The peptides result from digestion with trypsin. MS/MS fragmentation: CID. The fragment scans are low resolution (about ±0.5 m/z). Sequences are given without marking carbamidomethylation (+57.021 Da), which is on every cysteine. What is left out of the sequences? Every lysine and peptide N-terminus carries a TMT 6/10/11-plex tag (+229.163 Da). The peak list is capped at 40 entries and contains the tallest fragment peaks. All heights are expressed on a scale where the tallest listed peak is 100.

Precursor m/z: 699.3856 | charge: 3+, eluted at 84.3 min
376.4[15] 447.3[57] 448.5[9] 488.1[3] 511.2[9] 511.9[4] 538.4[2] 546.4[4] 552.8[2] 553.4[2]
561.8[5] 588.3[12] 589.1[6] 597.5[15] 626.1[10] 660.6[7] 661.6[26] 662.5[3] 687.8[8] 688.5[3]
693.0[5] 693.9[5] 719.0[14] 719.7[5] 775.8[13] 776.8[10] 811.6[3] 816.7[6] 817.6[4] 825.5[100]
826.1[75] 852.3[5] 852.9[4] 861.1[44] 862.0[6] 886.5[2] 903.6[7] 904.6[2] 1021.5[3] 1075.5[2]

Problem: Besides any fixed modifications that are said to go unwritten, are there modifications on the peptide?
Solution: No.

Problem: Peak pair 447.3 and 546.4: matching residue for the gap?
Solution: Between the peaks lies a gap of 99.1, matching valine (V), for which the residue mass is 99.1.

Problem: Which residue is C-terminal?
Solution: Lysine, i.e. K.

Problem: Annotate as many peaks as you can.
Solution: 376.4 y1+ +K, 447.3 y2+ +A, 546.4 y3+ +V, 660.6 y4+ +N, 903.6 y7+ +GAD, 488.1 y8++ +A, 1075.5 y9+ +T, 538.4 y9++, 511.2 b8++, 561.8 b9++ +T, 597.5 b10++ +A, 626.1 b11++ +G, 661.6 b12++ +A, 719.0 b13++ +D, 775.8 b14++ +N, 825.5 b15++ +V, 861.1 b16++ +A, 588.3 y10++ or b10-H2O++, 448.5 y2+ iso1

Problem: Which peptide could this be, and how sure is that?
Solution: HVGDLGNVTAGADNVAK (firm, 99%)

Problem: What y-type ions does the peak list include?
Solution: y1, y2, y3, y4, y7, y8 and y9.